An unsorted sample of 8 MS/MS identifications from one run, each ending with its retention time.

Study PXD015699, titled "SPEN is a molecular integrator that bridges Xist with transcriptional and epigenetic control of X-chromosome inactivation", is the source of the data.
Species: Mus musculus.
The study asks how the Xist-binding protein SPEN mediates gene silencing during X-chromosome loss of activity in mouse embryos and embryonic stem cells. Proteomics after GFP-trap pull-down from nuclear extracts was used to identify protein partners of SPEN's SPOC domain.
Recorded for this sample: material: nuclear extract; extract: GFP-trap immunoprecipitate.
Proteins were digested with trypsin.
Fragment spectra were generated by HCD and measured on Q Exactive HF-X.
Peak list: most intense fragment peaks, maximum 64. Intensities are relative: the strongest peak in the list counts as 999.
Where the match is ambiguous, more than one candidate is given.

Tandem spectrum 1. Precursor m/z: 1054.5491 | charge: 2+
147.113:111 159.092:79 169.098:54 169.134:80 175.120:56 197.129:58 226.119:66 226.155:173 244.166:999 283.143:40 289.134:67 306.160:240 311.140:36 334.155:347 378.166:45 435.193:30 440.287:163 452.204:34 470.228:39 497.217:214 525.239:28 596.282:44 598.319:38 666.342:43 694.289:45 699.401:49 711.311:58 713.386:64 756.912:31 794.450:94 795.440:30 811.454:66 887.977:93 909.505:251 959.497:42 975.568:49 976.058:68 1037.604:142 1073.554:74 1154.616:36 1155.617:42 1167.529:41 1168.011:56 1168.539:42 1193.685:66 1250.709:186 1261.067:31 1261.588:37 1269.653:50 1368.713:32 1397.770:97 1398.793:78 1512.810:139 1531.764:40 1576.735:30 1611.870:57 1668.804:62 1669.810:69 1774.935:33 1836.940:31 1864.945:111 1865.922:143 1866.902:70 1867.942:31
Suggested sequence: WFYVDFGGVKPVGSEPVPK, very high
Marked peaks:
mz,ion
147.113,y1
244.166,y2
440.287,y4
713.386,y7
909.505,y9
1037.604,y10
1193.685,y12
1250.709,y13
1397.770,y14
699.401,y14++
1512.810,y15
756.912,y15++
1611.870,y16
1774.935,y17
887.977,y17++
334.155,b2
497.217,b3
596.282,b4
711.311,b5
1668.804,b15
1864.945,b17
226.155,y2-H2O
794.450,y8-H2O
795.440,y8-NH3
306.160,a2
1836.940,a17
169.134,int PV-CO
197.129,int PV
283.143,int FY-CO
311.140,int FY
378.166,int YVD
470.228,int PVGSE
525.239,int FYVD
159.092,imm W
1669.810,b15 13C
tR = 74.9 min

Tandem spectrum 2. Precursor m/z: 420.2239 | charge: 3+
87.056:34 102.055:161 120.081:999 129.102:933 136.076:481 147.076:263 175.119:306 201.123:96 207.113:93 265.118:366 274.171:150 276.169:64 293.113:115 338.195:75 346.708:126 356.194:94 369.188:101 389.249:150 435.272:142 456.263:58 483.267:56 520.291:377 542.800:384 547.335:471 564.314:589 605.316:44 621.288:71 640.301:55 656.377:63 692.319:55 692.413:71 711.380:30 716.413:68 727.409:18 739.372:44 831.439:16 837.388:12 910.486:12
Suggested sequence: SSPRDPVMTLR, very high
Marked peaks:
mz,ion
175.119,y1
389.249,y3
520.291,y4
716.413,y6
831.439,y7
542.800,y9++
640.301,b6
739.372,b7
147.076,a2
711.380,a7
369.188,int PRD
tR = 37.2 min

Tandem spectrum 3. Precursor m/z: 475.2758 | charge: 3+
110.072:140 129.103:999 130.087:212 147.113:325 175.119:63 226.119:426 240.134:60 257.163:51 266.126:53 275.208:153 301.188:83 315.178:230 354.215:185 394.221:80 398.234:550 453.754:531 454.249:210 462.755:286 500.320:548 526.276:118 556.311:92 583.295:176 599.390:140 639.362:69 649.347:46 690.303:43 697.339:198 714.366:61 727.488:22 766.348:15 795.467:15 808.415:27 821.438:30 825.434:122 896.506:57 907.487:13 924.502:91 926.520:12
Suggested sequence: RSAPGGGNKVPQKK, very high
Marked peaks:
mz,ion
147.113,y1
275.208,y2
500.320,y4
599.390,y5
727.488,y6
315.178,b3
526.276,b6
583.295,b7
697.339,b8
825.434,b9
924.502,b10
462.755,b10++
639.362,b13++
129.103,y1-H2O
130.087,y1-NH3
394.221,b4-H2O
808.415,b9-NH3
453.754,b10-H2O++
896.506,a10
226.119,int PQ
257.163,int QK
354.215,int PQK
tR = 15.6 min

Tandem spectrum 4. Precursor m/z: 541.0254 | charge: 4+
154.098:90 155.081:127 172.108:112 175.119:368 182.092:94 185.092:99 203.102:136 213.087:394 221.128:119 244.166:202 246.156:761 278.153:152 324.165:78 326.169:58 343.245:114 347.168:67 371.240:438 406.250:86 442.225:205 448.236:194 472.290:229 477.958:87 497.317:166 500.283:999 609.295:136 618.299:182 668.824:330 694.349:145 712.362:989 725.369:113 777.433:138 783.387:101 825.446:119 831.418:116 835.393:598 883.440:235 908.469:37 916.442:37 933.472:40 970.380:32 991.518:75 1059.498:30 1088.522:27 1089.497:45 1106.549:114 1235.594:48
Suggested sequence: RTLEPDLTEDDVENKKMK, very high
Marked peaks:
mz,ion
278.153,y2
406.250,y3
777.433,y6
991.518,y8
1106.549,y9
1235.594,y10
618.299,y10++
668.824,y11++
725.369,y12++
371.240,b3
500.283,b4
712.362,b6
825.446,b7
609.295,y10-H2O++
694.349,b6-H2O
933.472,b16-H2O++
343.245,a3
472.290,a4
185.092,int PD-CO
213.087,int PD
326.169,int PDL
tR = 36.1 min

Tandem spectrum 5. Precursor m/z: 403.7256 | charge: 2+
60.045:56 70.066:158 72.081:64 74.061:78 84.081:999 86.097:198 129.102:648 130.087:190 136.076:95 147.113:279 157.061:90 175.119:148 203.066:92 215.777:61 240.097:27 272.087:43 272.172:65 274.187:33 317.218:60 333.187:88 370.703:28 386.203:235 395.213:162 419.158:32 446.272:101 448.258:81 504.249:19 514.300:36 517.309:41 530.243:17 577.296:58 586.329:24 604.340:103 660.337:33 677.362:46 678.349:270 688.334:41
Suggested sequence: KTEMGLK, very high
Marked peaks:
mz,ion
147.113,y1
317.218,y3
448.258,y4
577.296,y5
678.349,y6
660.337,b6
129.102,y1-H2O
130.087,y1-NH3
395.213,precursor-NH3++
419.158,int TEMG
74.061,imm T
84.081,imm K-NH3
86.097,imm L/I
tR = 22.5 min

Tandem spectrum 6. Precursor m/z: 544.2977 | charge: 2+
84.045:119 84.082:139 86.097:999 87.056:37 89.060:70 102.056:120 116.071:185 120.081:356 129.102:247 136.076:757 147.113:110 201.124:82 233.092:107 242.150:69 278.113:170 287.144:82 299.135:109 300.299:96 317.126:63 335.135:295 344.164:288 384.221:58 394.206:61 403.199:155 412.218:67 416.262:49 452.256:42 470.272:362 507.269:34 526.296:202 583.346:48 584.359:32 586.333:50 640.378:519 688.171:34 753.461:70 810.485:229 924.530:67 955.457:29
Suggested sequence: YNGIGLPTPR, very high
Marked peaks:
mz,ion
470.272,y4
640.378,y6
753.461,y7
810.485,y8
924.530,y9
278.113,b2
335.135,b3
317.126,b3-H2O
86.097,imm L/I
87.056,imm N
136.076,imm Y
tR = 83.7 min

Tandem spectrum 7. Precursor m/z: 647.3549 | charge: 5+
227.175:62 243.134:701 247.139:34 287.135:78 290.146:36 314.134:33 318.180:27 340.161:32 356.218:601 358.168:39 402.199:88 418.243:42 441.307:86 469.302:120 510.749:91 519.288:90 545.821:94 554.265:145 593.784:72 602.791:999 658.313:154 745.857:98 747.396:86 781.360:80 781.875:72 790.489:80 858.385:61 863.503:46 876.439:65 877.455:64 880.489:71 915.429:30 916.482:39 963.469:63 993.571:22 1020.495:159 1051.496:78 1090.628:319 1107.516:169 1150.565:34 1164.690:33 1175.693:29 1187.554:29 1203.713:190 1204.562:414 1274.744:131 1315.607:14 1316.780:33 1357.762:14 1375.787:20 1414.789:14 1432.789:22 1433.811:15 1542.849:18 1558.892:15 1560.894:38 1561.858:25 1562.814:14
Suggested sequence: LELLPDTLLRPSPLLATGQPSGSEDLTKDR, very high
Marked peaks:
mz,ion
290.146,y2
418.243,y3
519.288,y4
747.396,y6
876.439,y7
963.469,y8
1020.495,y9
510.749,y9++
1107.516,y10
554.265,y10++
1204.562,y11
602.791,y11++
402.199,y11+++
745.857,y14++
243.134,b2
356.218,b3
469.302,b4
1164.690,b10
1558.892,b14
1187.554,y11-NH3
593.784,y11-H2O++
1315.607,y12-NH3
658.313,y12-NH3++
863.503,b16-NH3++
441.307,a4
227.175,int LL
287.135,int TGQ
314.134,int PDT
358.168,int ATGQ
tR = 82.1 min

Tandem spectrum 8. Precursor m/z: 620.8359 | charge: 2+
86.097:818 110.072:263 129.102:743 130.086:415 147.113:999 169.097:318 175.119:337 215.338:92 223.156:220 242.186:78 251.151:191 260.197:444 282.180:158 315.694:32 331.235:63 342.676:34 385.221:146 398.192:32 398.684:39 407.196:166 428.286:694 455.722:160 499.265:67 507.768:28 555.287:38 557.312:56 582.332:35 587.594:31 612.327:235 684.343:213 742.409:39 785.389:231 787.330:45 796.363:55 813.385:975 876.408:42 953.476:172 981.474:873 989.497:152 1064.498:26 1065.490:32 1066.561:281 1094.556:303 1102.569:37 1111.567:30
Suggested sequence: RVENGQEPAIK, very high
Marked peaks:
mz,ion
147.113,y1
260.197,y2
331.235,y3
428.286,y4
742.409,y7
385.221,b3
499.265,b4
684.343,b6
342.676,b6++
813.385,b7
407.196,b7++
455.722,b8++
981.474,b9
1094.556,b10
129.102,y1-H2O
130.086,y1-NH3
242.186,y2-H2O
1066.561,y10-H2O
796.363,b7-NH3
398.192,b7-H2O++
398.684,b7-NH3++
785.389,a7
953.476,a9
612.327,precursor-NH3++
169.097,int PA
282.180,int PAI
86.097,imm L/I
tR = 24.6 min